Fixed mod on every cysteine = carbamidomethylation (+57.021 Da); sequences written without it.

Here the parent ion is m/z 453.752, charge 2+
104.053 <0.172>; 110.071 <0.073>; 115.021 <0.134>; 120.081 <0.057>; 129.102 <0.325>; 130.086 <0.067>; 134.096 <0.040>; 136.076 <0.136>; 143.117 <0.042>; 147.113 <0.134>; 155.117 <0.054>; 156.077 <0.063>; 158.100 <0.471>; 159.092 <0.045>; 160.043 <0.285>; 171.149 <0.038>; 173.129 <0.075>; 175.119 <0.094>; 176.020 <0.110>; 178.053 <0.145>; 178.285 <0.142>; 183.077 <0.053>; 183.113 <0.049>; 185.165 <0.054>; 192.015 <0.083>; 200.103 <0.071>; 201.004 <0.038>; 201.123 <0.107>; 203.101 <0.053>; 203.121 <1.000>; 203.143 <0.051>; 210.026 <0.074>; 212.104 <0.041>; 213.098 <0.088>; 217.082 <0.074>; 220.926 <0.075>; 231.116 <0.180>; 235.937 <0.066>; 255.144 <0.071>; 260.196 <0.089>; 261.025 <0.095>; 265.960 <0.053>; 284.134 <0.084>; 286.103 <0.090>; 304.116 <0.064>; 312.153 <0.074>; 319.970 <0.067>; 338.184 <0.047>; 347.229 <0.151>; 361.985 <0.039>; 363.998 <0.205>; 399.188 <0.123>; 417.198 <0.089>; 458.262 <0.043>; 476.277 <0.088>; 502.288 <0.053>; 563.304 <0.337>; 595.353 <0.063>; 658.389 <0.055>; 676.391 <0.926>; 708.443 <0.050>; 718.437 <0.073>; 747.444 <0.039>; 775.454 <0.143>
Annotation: 147.11 is y(1) +K; 260.20 is y(2) +L; 347.23 is y(3) +S; 476.28 is y(4) +E; 563.30 is y(5) +S; 676.39 is y(6) +L; 775.45 is y(7) +V; 231.12 is b(2) +MV; 129.10 is y(1)-H2O; 130.09 is y(1)-NH3; 458.26 is y(4)-H2O; 203.12 is a(2); 173.13 is int LS-CO; 183.11 is int LS-H2O; 201.12 is int LS; 217.08 is int SE; 286.10 is int SES-H2O; 304.12 is int SES; 417.20 is int LSES; 104.05 is imm. M
What it could be: {"MVLSESLK": 0.99}
Elemental formula: C39H71N9O13S | Calculated mass: 905.4892 Da | Share of listed intensity explained: 52% | Cleavages seen: 7 of 7 | From protein: Ribosomal RNA processing protein 1 homolog A (Rrp1, P56183) | Location: 124-131 | Measured neutral mass: 905.489 Da

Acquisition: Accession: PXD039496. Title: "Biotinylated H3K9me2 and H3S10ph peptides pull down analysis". Sample species: Mus musculus. Sample details: strain: EGFP-SSC cell line; material: spermatogonial stem cell lysate; treatment: H3S10ph peptide bait; time: 48 h differentiation co-culture; extract: biotin-streptavidin peptide pull-down, on-bead digest. Digestion of the proteins employed trypsin. For these measurements the instrument was Orbitrap Fusion Lumos. Note that fragments of known charge are reported as if singly charged.